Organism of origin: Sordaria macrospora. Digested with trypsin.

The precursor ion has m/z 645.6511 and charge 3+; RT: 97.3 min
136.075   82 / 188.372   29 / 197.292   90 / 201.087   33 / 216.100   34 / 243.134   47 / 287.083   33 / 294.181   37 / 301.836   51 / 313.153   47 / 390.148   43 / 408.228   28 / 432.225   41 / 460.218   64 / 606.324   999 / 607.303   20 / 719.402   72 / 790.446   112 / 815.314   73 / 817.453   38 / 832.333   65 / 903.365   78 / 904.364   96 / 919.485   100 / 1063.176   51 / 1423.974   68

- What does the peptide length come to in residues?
  16 amino acid residues.

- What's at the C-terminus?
  It is lysine (K).

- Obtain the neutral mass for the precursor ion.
  1933.931 Da; that is (m/z − 1.00728) times 3.

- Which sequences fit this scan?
  QFMYFDALEALPTNFK
Confidence in the match: confident
Competing matches: none in contention

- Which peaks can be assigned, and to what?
  136.075: imm. Y
201.087: EA internal
216.100: TN internal
243.134: LE internal
294.181: y2
313.153: PTN internal
390.148: b3-NH3
408.228: y3
460.218: PTNF internal
606.324: y5
719.402: y6
790.446: y7
815.314: b6-NH3
832.333: b6
903.365: b7
919.485: y8

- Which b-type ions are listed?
  b6 and b7.

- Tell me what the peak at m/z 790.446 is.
  m/z 790.446 is identified as y7, representing the last 7 residues (ALPTNFK), charge 1+.

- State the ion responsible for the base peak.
  The annotation at m/z 606.324 is y5, which stands for the last 5 residues (PTNFK), charge 1+.

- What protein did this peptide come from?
  Ubiquitin-activating enzyme E1 1 (SMACR_01774, A0A8S9A3E3), residues 398 to 413.